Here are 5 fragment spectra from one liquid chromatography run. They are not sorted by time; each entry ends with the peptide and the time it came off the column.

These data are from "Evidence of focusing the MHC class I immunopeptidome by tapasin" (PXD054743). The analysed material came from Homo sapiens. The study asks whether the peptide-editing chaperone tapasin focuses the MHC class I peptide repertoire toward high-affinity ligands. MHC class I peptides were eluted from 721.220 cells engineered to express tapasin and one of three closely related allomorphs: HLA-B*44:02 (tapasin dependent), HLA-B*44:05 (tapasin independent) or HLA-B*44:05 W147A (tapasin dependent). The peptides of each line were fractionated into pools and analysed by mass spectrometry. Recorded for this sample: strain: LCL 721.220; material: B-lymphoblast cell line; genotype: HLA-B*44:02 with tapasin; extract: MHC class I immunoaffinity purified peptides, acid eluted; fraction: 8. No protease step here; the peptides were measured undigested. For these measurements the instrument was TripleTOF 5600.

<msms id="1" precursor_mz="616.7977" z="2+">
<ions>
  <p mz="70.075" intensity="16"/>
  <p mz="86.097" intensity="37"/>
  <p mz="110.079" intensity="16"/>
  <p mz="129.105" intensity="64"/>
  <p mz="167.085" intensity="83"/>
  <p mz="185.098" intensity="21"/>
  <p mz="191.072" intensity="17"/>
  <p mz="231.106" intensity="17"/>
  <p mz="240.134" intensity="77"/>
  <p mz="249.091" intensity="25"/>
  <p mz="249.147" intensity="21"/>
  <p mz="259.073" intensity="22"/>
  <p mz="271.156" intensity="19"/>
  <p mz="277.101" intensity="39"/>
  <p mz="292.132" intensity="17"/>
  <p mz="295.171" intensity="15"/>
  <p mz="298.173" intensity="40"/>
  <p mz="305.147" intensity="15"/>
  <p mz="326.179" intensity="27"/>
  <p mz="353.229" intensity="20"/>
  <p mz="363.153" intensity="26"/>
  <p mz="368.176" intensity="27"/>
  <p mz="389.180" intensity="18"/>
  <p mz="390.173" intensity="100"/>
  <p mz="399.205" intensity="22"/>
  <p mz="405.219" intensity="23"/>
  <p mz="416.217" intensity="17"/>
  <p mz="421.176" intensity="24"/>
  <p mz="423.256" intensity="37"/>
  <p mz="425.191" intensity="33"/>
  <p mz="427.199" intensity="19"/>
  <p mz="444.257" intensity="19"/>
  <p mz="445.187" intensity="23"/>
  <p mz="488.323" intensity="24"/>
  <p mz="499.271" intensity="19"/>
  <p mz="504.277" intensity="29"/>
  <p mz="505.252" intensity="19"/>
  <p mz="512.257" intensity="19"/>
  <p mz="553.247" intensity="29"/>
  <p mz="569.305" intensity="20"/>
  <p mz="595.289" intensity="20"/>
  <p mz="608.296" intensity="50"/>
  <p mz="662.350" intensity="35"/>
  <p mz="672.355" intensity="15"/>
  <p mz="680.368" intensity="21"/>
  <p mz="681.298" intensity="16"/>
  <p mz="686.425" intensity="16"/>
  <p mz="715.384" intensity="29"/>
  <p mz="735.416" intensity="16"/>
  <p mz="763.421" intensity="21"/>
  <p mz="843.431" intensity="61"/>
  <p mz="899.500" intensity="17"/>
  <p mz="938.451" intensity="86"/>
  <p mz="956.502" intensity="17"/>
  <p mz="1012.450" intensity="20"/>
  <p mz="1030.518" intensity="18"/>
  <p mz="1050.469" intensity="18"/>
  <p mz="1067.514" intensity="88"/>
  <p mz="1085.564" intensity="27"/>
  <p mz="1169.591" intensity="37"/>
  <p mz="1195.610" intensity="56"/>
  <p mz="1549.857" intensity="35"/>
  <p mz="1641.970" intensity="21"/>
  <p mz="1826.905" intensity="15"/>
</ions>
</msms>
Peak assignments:
y2 +LY	295.171
y5 +QEK	680.368
y6 +Y	843.431
y8 +EI	1085.564
b3 +M[+15.9949]EI	390.173
b5 +YQ	681.298
y5-18	662.350
b2-18	259.073
a2	249.091
precursor-17(2+)	608.296
internal IYQ	405.219
internal YQE	421.176
L/I immonium	86.097
Best match: M[+15.9949]EIYQEKLY [secure]
RT: 38.8 min

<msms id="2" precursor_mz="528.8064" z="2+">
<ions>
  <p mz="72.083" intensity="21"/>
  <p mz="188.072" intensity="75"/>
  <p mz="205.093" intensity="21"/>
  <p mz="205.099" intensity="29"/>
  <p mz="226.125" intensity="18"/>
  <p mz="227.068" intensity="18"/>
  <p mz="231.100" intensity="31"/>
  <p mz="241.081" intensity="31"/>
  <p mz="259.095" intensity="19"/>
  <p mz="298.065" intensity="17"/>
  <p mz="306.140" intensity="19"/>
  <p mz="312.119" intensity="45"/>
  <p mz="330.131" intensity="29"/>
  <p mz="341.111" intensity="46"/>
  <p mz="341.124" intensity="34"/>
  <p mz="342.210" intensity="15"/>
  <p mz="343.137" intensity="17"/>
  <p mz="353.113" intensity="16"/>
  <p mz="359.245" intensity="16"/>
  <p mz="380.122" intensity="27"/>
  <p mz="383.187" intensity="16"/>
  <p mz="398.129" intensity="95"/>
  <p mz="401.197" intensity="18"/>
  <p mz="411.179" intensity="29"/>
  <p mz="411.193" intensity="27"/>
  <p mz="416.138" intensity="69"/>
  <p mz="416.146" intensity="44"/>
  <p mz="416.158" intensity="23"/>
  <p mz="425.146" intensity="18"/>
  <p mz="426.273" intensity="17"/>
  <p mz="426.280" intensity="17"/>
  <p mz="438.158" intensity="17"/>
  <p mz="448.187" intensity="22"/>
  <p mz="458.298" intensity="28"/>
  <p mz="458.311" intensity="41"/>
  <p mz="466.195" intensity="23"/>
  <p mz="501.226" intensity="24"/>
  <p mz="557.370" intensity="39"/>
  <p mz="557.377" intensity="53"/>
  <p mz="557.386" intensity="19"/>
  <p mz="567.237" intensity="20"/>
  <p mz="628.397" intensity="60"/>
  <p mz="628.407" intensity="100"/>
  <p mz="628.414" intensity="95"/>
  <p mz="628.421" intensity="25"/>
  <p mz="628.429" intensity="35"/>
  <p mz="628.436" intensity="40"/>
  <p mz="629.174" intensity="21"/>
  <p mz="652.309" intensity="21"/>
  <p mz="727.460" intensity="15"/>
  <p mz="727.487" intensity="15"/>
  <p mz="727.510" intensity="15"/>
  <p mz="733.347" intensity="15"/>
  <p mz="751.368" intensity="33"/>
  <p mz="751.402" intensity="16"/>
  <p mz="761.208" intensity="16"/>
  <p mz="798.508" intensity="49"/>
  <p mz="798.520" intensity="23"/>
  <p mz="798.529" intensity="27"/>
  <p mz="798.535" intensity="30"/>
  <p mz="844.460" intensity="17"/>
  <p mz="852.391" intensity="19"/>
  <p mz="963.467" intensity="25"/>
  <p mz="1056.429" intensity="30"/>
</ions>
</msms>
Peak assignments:
y3 +RAL	359.245
y4 +V	458.311
y5 +V	557.377
y6 +A	628.414
y7 +V	727.487
y8 +A	798.520
b2 +EE	259.095
b3 +A	330.131
y3-17	342.210
b2-18	241.081
b3-18	312.119
b4-18	411.193
a2	231.100
V immonium	72.083
Best match: EEAVAVVRAL [secure]
RT: 42.1 min

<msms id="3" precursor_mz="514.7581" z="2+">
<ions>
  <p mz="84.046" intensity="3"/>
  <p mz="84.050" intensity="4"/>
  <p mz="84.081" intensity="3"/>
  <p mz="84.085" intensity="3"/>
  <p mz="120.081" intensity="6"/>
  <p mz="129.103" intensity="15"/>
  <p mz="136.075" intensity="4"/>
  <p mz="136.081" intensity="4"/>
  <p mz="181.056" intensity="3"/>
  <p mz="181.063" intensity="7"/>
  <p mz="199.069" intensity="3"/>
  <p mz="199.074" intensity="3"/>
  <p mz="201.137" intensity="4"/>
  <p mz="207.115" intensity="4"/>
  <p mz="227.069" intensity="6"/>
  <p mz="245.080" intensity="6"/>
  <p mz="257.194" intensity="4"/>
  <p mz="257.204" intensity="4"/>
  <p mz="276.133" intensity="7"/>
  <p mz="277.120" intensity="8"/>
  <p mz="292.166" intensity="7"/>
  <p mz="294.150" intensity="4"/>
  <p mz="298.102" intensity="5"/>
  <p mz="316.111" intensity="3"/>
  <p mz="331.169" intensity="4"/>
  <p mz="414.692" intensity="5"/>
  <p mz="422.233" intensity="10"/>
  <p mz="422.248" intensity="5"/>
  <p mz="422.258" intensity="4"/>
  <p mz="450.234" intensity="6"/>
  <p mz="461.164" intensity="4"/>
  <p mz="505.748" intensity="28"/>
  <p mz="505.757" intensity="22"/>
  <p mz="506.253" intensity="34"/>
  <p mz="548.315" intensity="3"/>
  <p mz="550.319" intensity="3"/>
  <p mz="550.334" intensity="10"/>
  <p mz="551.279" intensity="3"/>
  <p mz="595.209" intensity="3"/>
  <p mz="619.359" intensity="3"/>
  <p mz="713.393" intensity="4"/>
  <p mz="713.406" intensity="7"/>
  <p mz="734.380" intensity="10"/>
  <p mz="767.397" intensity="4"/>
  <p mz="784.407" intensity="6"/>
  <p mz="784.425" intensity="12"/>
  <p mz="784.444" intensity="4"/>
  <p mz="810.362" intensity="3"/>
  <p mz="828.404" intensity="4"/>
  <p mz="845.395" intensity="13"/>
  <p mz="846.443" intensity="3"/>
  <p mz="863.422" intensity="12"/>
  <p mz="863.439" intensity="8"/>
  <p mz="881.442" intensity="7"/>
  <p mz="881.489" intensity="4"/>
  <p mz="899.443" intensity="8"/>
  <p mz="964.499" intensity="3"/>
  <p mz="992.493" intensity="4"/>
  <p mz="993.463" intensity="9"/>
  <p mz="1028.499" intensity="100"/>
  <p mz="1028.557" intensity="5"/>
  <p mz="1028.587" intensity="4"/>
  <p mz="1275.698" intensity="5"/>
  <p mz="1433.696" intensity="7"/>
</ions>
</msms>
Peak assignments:
y2 +QF	294.150
y3 +K	422.233
y4 +K	550.334
y5 +Y	713.393
y6 +A	784.444
y7(2+) +D	450.234
b2 +ED	245.080
b3 +A	316.111
b7	863.422
y2-18	276.133
y2-17	277.120
y6-17	767.397
y7-18	881.442
b2-18	227.069
b3-18	298.102
b4-18	461.164
precursor-18(2+)	505.748
precursor	1028.499
internal YKKQ	548.315
K-17 immonium	84.081
F immonium	120.081
Y immonium	136.075
precursor-18(2+) iso1	506.253
Best match: EDAYKKQF [secure]
RT: 28.3 min

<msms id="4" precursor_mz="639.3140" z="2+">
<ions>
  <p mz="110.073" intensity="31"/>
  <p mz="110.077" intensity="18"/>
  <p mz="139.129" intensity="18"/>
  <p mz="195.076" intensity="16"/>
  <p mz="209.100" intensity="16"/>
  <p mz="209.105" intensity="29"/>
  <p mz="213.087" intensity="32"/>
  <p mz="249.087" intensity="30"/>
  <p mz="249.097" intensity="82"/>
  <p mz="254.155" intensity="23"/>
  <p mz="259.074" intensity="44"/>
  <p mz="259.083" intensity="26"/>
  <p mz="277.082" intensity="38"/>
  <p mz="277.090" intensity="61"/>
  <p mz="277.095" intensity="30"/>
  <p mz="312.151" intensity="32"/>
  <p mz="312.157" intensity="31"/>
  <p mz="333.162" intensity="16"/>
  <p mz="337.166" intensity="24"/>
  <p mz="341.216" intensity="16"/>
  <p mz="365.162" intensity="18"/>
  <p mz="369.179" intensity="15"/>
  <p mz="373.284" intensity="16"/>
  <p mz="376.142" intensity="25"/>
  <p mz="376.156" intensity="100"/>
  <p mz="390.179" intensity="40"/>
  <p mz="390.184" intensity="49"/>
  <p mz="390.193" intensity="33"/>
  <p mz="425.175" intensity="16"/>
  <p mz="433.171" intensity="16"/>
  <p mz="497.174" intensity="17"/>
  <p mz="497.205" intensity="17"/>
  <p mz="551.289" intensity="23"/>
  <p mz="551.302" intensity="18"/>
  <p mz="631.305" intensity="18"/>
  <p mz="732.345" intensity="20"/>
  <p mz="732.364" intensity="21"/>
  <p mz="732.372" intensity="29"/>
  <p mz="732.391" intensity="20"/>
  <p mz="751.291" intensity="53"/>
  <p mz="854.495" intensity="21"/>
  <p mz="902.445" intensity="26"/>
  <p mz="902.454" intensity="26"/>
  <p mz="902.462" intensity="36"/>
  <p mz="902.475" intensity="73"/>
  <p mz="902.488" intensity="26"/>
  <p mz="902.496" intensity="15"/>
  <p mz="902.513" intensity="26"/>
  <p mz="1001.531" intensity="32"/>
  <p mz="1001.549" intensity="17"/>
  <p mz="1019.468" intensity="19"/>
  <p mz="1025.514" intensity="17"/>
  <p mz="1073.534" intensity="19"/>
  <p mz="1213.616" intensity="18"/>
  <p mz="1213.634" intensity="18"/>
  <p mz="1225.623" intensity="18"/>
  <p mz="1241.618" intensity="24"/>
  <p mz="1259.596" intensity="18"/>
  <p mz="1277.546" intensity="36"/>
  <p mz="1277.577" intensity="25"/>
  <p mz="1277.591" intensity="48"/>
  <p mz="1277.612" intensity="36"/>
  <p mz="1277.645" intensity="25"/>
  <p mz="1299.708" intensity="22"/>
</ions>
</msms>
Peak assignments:
y3 +HAY	390.179
y6 +TIQ	732.364
y8 +GI	902.475
y9 +V	1001.549
b2 +M[+15.9949]E	277.082
b3 +V	376.156
b4 +G	433.171
b9	1025.514
b2-64	213.087
b2-18	259.074
b3-64	312.157
b4-64	369.179
a2	249.087
internal QHA	337.166
H immonium	110.073
Best match: M[+15.9949]EVGITIQHAY [secure]
RT: 38.8 min

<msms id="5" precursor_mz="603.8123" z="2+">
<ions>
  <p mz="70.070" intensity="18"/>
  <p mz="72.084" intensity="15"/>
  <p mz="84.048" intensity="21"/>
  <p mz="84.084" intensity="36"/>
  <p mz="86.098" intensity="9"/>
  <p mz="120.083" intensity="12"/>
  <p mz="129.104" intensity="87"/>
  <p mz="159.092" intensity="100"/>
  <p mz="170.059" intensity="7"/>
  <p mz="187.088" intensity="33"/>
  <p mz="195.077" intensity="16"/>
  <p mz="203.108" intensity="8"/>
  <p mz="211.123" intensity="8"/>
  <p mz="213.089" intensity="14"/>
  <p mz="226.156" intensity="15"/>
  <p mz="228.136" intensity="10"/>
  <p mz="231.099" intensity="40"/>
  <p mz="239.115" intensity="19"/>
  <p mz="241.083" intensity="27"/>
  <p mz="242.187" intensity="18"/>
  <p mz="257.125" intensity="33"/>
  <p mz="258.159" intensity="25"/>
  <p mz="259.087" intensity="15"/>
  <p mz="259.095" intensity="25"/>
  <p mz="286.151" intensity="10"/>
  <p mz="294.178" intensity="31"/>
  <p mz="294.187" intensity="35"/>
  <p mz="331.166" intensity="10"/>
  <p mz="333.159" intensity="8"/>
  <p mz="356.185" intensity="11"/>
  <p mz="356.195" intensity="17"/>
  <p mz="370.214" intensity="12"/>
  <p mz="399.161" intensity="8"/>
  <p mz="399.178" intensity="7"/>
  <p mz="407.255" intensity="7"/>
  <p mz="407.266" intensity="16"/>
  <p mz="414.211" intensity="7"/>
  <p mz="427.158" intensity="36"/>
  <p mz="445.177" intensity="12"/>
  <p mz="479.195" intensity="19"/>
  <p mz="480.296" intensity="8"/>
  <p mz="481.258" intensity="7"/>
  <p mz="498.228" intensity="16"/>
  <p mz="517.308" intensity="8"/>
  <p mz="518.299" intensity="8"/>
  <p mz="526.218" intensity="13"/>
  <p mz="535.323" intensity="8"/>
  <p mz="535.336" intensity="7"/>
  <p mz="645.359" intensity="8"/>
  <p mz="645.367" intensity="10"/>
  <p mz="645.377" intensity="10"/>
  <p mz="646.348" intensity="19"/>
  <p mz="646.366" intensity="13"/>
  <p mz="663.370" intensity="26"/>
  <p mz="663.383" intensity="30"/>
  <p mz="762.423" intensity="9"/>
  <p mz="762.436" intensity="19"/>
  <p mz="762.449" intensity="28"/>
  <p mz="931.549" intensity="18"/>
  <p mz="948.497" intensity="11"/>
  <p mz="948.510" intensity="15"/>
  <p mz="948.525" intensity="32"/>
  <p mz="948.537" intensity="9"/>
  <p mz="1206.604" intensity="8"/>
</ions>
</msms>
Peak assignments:
y2 +KF	294.178
y3 +L	407.266
y4 +Q	535.323
y5 +Q	663.383
y6 +V	762.449
y7 +W	948.525
b2 +EE	259.095
b3 +W	445.177
y4-17	518.299
y5-17	646.348
b2-18	241.083
b3-18	427.158
a2	231.099
internal VQQ	356.195
internal WVQ	414.211
L/I immonium	86.098
F immonium	120.083
W immonium	159.092
Best match: EEWVQQLKF [secure]
RT: 55.4 min